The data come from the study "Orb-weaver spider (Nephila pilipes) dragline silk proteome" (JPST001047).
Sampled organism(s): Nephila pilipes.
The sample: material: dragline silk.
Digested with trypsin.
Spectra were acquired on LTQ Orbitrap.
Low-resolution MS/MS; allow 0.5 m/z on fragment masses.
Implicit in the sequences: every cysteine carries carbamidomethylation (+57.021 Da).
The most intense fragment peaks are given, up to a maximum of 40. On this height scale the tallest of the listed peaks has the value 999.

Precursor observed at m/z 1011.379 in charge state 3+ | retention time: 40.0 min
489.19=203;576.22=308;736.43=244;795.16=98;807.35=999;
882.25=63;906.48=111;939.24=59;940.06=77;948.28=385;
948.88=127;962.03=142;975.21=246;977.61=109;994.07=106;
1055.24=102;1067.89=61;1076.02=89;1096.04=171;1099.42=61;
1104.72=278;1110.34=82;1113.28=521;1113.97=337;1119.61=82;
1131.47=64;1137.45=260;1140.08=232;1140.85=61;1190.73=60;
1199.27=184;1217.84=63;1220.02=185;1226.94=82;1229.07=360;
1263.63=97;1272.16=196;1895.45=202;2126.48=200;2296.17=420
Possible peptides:
#1 QCSCVCSGGNN[Deamidated]GGGGNN[Deamidated]NVCAVACSPGCR (prob. 0.25)
#2 QCSCVCSGGNN[Deamidated]GGGGN[Deamidated]NNVCAVACSPGCR (prob. 0.20)
#3 QCSCVCSGGNN[Deamidated]GGGGNNN[Deamidated]VCAVACSPGCR (prob. 0.20)
#4 QCSCVCSGGNNGGGGN[Deamidated]N[Deamidated]NVCAVACSPGCR (prob. 0.05)
Measured neutral mass: 3031.115 Da
Assigned peaks (first sequence):
- y4+, 489.19
- y5+, 576.22
- y6+, 736.43
- b6+, 795.16
- y7+, 807.35
- b7+, 882.25
- y8+, 906.48
- b8+, 939.24
- b19++, 948.28
- y19++, 962.03
- y9+, 977.61
- y22-NH3++, 1067.89
- y22++, 1076.02
- b22-H2O++, 1104.72
- b10+, 1110.34
- b22++, 1113.28
- y23++, 1119.61
- y10+, 1137.45
- b23-H2O++, 1140.08
- y24-H2O++, 1190.73
- y24++, 1199.27
- b24-H2O++, 1220.02
- b24++, 1229.07
- b25-H2O++, 1263.63
- b25++, 1272.16
- b19+, 1895.45